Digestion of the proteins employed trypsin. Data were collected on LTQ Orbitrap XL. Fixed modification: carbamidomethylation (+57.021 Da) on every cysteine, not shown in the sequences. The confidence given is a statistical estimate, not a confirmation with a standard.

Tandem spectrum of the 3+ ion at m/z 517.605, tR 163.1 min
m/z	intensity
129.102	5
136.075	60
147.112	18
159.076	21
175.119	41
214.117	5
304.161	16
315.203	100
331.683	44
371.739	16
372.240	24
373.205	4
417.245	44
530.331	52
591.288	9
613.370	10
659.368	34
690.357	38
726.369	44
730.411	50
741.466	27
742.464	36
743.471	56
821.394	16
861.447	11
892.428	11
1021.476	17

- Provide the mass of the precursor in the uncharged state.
  It is 1549.793 Da, since (m/z − 1.00728) × 3 gives that value.

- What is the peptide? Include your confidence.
  VGDRYVMAELLER
Conf.: 99%

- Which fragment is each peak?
    175.119 y1
  304.161 y2
  417.245 y3
  530.331 y4
  659.368 y5
  730.411 y6
  861.447 y7
  726.369 y12++
  591.288 b5
  690.357 b6
  821.394 b7
  892.428 b8
  1021.476 b9
  129.102 a2
  136.075 Imm-Y

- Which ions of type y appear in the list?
  y1, y2, y3, y4, y5, y6, y7 and y12.

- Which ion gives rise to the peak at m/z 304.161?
  m/z 304.161 is assigned as y2, that is, the last 2 residues (ER), charge 1+.